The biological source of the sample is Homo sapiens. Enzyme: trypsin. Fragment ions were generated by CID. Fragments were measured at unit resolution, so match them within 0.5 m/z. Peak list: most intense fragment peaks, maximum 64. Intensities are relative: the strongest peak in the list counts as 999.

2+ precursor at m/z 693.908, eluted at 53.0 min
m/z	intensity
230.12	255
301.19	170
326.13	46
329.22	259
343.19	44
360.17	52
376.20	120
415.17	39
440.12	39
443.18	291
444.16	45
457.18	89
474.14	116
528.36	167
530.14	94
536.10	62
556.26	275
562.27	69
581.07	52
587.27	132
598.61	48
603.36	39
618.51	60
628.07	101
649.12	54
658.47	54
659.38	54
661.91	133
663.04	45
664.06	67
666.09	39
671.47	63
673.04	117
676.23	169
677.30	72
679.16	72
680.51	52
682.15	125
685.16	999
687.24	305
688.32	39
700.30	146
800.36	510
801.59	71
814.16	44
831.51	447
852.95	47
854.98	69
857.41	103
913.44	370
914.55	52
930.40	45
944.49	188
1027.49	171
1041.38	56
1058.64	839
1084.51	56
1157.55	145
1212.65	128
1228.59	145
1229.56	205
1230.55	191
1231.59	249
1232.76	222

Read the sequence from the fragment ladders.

Precursor neutral mass is 1385.801 Da (m/z 693.908, charge state 2+).

y series (read from the C-terminus; start 19.018, water plus a proton):
y? 360.17: +341.15 = a gap that this step does not resolve
y? 474.14: +113.97 = N
y? 587.27: +113.13 = L/I
y? 700.30: +113.03 = L/I
y? 831.51: +131.21 = M
y? 944.49: +112.98 = L/I
y? 1058.64: +114.15 = N
MH+ - last y ion: 328.17 = V with the terminal +229.16

b series from the N-terminal end, starting value H+ (1.007):
b1 329.22: +328.21 = V with the terminal +229.16
b2 443.18: +113.96 = N
b3 556.26: +113.08 = L/I
b4 687.24: +130.98 = M
b5 800.36: +113.12 = L/I
b6 913.44: +113.08 = L/I
b7 1027.49: +114.05 = N
b8 1084.51: +57.02 = G
b9 1212.65: +128.14 = Q
What remains between the final b ion and the whole peptide (MH+, less water)? 156.15 = R

Sequence matched: (+229.16)-VNIMLLNGQR (theoretical mass 1385.802 Da). Note that the steps do not separate L from I.

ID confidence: almost certain
Interpreted peaks: {"685.16": "precursor-H2O++", "1058.64": "y9", "800.36": "b5", "831.51": "y7", "913.44": "b6", "687.24": "b4", "443.18": "b2", "556.26": "b3", "329.22": "b1", "944.49": "y8", "1027.49": "b7", "301.19": "a1", "528.36": "a3", "700.30": "y6", "587.27": "y5", "1212.65": "b9", "474.14": "y4", "457.18": "y4-NH3", "1084.51": "b8", "1041.38": "y9-NH3", "360.17": "y3", "914.55": "b6 isotope", "444.16": "b2 isotope", "415.17": "a2", "688.32": "b4 isotope"}